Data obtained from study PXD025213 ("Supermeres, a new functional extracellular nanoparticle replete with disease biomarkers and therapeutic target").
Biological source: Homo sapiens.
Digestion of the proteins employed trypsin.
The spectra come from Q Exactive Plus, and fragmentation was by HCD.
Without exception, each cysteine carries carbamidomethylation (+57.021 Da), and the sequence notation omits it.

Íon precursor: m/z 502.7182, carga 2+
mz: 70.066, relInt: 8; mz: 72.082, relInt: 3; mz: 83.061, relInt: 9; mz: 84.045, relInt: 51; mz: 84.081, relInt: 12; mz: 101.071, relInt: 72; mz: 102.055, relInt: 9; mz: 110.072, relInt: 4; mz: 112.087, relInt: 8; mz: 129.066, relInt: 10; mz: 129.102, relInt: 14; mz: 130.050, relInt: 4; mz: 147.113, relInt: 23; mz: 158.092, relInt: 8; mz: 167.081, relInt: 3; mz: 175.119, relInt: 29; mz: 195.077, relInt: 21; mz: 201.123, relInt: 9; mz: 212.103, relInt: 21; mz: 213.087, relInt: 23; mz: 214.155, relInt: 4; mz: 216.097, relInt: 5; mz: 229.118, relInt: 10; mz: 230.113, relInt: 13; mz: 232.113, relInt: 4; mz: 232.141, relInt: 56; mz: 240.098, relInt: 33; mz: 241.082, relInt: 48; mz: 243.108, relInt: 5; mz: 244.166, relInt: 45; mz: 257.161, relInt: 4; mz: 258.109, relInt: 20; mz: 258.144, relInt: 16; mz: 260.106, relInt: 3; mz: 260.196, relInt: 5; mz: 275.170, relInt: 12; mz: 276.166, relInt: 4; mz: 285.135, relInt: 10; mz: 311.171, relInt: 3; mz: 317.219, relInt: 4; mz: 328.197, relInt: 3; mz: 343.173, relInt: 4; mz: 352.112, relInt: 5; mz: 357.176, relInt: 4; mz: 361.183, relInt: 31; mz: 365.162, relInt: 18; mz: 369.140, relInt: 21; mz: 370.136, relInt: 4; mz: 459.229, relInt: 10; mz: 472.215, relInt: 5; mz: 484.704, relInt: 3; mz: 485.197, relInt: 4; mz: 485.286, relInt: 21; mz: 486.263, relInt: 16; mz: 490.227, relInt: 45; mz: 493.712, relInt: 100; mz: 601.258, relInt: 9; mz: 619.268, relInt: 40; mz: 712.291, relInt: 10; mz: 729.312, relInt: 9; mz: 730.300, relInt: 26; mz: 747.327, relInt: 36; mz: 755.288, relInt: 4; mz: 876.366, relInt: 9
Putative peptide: QEQEEEGR
ID confidence: 0.99
PTMs: none
Precursor error: +1.2 ppm
Matched intensity: 65%
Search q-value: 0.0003
Protein: Cytosolic acyl coenzyme A thioester hydrolase (ACOT7, O00154)
Protein positions: 184-191
Organism: Homo sapiens
Precursor neutral mass: 1003.422 Da
Order not shown by the fragments: none
Ion assignments:
y1	175.119
y2	232.141
y3	361.183
y4	490.227
y5	619.268
y6	747.327
y7	876.366
b2	258.109
y1-17	158.092
y3-18	343.173
y4-18	472.215
y5-18	601.258
y6-18	729.312
y6-17	730.300
y6-18(2+)	365.162
b2-18	240.098
b2-17	241.082
b3-17	369.140
b6-18	755.288
a1	101.071
a2	230.113
p-18(2+)	493.712
imm E-18	84.045
imm E	102.055
imm R-17	112.087